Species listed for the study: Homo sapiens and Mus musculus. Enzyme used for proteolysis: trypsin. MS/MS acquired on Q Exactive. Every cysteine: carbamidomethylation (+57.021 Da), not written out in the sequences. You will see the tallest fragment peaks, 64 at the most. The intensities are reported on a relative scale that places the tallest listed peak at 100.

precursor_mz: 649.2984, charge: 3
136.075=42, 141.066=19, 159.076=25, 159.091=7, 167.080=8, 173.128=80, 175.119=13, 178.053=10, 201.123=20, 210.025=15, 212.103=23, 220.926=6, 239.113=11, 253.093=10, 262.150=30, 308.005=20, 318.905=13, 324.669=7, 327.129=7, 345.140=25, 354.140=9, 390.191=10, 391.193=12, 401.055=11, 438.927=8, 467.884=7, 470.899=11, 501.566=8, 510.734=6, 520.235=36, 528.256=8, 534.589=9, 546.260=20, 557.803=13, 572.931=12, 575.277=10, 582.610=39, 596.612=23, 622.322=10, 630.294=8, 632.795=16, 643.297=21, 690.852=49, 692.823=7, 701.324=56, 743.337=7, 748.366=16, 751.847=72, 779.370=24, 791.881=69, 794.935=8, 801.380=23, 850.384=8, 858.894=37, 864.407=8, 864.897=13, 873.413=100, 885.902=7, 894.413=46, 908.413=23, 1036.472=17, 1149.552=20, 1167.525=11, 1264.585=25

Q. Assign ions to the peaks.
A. 141.066 is b_2-18, 159.076 is b_2, 173.128 is int. VT-28, 175.119 is y_1, 201.123 is int. VT, 212.103 is b_3-18, 239.113 is int. TH, 253.093 is int. HD, 262.150 is y_2, 324.669 is y_5^2, 327.129 is b_4-18, 345.140 is b_4, 354.140 is int. THD, 390.191 is y_6^2, 391.193 is y_3, 510.734 is b_10-18^2, 520.235 is y_4, 572.931 is y_14^3, 575.277 is y_9^2, 596.612 is y_15^3, 630.294 is y_16^3, 632.795 is y_10^2, 643.297 is prec-18^3, 701.324 is y_11^2, 743.337 is y_12-17^2, 751.847 is y_12^2, 779.370 is y_6, 801.380 is y_13^2, 850.384 is y_14-17^2, 858.894 is y_14^2, 885.902 is y_15-17^2, 894.413 is y_15^2, 908.413 is y_7, 1036.472 is y_8, 1149.552 is y_9, 1167.525 is b_11, 1264.585 is y_10

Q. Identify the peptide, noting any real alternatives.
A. GTADVTHDLQEMKEESR
Match confidence: fairly confident
Alternatives: none close